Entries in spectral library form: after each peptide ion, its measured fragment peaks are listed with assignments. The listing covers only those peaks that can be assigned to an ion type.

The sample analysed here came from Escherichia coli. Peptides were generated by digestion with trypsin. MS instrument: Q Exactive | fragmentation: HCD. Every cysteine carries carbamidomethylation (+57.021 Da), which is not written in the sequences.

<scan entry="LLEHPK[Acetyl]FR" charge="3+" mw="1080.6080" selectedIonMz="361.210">
<masses>110.072 112.087 120.081 158.093 175.119 199.181 215.139 240.172 243.134 249.098 267.109 268.166 295.177 322.187 363.706 380.194 419.222 476.251 484.769 492.294 572.320 589.346 726.405</masses>
<heights>58 4 12 5 28 21 8 4 4 19 17 9 14 6 20 10 4 4 6 8 6 100 9</heights>
<label>"Imm-H" "Imm-R-NH3" "Imm-F" "y1-NH3" "y1" "a2" "int LE-CO" "int PK[Acetyl]-CO" "int LE" "int EH-H2O" "int EH" "int PK[Acetyl]" "y4^2" "y2" "y5^2" "int LEH" "y6-H2O^2" "y7-NH3^2" "y7^2" "y3" "b5-H2O" "y4" "y5"</label>
</scan>
Confidence: 90%